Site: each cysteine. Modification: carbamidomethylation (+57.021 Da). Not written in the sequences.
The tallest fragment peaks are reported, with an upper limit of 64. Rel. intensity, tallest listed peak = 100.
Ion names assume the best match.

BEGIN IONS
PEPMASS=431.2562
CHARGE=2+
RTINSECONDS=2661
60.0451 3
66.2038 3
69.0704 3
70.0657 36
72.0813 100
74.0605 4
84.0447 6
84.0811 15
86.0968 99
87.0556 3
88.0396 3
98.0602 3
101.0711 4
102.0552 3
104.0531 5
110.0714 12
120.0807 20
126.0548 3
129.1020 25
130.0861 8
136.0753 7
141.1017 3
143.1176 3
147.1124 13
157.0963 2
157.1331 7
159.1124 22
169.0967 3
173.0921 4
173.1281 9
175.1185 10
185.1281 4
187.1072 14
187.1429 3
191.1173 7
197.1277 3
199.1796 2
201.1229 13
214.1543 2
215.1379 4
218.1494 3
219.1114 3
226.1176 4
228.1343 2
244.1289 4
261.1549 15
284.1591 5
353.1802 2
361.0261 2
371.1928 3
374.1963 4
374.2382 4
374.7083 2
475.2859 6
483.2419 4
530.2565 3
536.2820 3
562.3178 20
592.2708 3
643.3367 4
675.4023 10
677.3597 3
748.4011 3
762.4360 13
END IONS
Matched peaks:
147.1124	y1 +K
261.1549	y2 +N
374.2382	y3 +L
475.2859	y4 +T
562.3178	y5 +S
675.4023	y6 +I
762.4360	y7 +S
187.1072	b2 +VS
129.1020	y1-H2O
130.0861	y1-NH3
244.1289	y2-NH3
169.0967	b2-H2O
159.1124	a2
173.1281	internal-SI-CO
187.1429	internal-TL-CO
197.1277	internal-TL-H2O
201.1229	internal-SI
215.1379	internal-TL
228.1343	internal-LN
60.0451	imm. S
72.0813	imm. V
74.0605	imm. T
84.0811	imm. K-NH3
86.0968	imm. L/I
87.0556	imm. N
Putative peptide: VSISTLNK
Conf.: 0.99
Mass error: +1.3 ppm | Explained intensity: 67% | Bonds covered: 7 of 7 | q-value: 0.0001 | Protein: Neuronal growth regulator 1 (Negr1, Q80Z24) | Residues: 85-92 | Precursor neutral mass: 860.498 Da | Residues the ladder does not order: none

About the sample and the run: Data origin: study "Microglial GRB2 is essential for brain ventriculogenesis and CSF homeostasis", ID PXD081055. Sample: Mus musculus. Sample conditions: material: whole brain; genotype: microglia-specific Grb2 knockout (Cx3cr1-Cre Grb2 fl/fl); health: hydrocephalus. Cleaved with trypsin. Precursors were fragmented using HCD; instrument: Q Exactive Plus.